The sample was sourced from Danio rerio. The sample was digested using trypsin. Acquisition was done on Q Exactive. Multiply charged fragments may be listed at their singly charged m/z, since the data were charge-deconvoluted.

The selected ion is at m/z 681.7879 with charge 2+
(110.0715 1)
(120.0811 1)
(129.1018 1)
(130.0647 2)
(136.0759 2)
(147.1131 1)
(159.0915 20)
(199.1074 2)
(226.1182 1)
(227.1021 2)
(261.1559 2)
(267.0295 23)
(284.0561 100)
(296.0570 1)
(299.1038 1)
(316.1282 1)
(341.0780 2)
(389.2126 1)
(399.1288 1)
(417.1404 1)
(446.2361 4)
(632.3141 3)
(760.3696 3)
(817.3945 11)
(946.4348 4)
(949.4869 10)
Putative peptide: DDWEGGAWGGAGGK [high, 99%]
Chemical formula: C59H79N17O21
Calculated monoisotopic mass: 1361.5636 Da
Mass error: -1.8 ppm
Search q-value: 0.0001
Source protein: KH domain-containing, RNA-binding, signal transduction-associated protein 1 (khdrbs1a, Q6NW56)
Position in protein: 339-352
Taxon: Danio rerio
Measured neutral mass: 1361.561 Da
Peak assignments: y1-H2O 129.1018, y1 147.1131, Imm-W 159.0915, y3 261.1559, y5 389.2126, b3-H2O 399.1288, b3 417.1404, y6 446.2361, y7 632.3141, y9 760.3696, y10 817.3945, y11 946.4348